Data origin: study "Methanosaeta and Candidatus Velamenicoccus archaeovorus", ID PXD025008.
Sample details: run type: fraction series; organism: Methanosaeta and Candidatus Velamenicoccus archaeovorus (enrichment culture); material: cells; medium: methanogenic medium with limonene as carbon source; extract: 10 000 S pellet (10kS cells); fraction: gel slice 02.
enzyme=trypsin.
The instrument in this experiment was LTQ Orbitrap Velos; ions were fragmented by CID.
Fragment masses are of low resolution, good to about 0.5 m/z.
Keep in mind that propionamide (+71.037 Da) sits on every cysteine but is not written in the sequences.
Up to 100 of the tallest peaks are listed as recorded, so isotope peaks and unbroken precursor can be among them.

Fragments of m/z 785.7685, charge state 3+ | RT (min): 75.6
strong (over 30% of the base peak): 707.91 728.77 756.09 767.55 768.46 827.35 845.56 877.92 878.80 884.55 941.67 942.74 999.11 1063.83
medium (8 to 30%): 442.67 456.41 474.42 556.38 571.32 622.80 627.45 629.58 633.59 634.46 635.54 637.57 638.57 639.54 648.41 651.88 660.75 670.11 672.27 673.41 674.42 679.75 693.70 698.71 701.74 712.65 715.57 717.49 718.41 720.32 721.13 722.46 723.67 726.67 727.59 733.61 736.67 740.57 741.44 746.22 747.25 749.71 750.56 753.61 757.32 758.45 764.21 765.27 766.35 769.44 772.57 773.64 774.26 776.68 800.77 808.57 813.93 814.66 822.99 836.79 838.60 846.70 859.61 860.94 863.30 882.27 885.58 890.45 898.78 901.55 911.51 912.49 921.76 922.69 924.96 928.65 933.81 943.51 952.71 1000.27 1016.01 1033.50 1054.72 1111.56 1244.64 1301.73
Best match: EGVFTVLVATGGIGIGPIAEIADR, 99%
Bond coverage: 9 of 23
What each peak is:
mz,ion
474.42,y4
670.11,y14^2
674.42,y6
707.91,b15^2
736.67,b16^2
756.09,y16^2
845.56,b8
846.70,b8 isotope
884.55,y8
885.58,y8 isotope
911.51,y19^2
941.67,y9 or b20^2
1054.72,y10
1111.56,y11
1244.64,b13
1301.73,b14